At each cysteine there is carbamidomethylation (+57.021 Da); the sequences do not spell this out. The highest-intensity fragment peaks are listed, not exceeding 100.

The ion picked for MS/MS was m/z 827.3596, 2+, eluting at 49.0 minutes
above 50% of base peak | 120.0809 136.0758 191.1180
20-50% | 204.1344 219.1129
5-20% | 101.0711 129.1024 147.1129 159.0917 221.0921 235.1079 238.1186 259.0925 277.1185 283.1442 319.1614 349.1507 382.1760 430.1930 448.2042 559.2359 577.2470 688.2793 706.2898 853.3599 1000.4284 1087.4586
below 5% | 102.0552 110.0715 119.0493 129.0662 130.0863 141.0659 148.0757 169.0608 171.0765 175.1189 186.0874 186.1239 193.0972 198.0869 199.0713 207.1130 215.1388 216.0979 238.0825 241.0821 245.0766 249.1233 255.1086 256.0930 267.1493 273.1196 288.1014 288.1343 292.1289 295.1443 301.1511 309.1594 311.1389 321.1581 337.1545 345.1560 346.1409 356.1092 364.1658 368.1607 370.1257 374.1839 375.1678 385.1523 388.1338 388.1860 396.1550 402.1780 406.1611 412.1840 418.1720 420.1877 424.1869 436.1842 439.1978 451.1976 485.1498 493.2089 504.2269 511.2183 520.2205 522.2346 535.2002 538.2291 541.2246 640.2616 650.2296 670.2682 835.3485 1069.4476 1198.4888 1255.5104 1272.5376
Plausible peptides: {"AFYGQSFFEEEDGK": 0.99}
Bonds covered: 12 of 13
Source protein: Dedicator of cytokinesis protein 11 (DOCK11, Q5JSL3)
Protein positions: 1767-1780
Observed mass: 1652.705 Da
Fragment ions:
101.0711 Q immonium
102.0552 E immonium
120.0809 F immonium
129.1024 y1-H2O
130.0863 y1-NH3
136.0758 Y immonium
147.1129 y1
186.0874 int. GQ
186.1239 y2-H2O
191.1180 a2
193.0972 int. YG-CO
198.0869 int. QS-H2O
204.1344 y2
207.1130 int. SF-CO
216.0979 int. QS
219.1129 b2
221.0921 int. YG
235.1079 int. SF
241.0821 int. EE-H2O
245.0766 int. ED
249.1233 int. FE-CO
255.1086 int. GQS-H2O
259.0925 int. EE
267.1493 int. FF-CO
273.1196 int. GQS
277.1185 int. FE
283.1442 int. FY-CO
295.1443 int. FF
301.1511 y3-H2O
311.1389 int. FY
319.1614 y3
349.1507 int. YGQ
364.1658 b3-H2O
368.1607 int. FYG
370.1257 int. EEE-H2O
382.1760 b3
388.1338 int. EEE
406.1611 int. FEE
420.1877 int. GQSF
424.1869 int. FFE
430.1930 y4-H2O
436.1842 int. YGQS
439.1978 b4
448.2042 y4
511.2183 int. SFFE
535.2002 int. FEEE
559.2359 y5-H2O
577.2470 y5
688.2793 y6-H2O
706.2898 y6
835.3485 y7-H2O
853.3599 y7
1000.4284 y8
1069.4476 y9-H2O
1087.4586 y9
1198.4888 y10-NH3
1255.5104 y11-NH3
1272.5376 y11

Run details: Species: Homo sapiens. Experimental condition: clinical group: histologically normal; time: adult; material: monocytes; extract: basic reversed-phase peptide fractionation; method: basic reversed-phase fractionation, LTQ Orbitrap Velos; fraction: 05. The spectra were recorded with HCD fragmentation.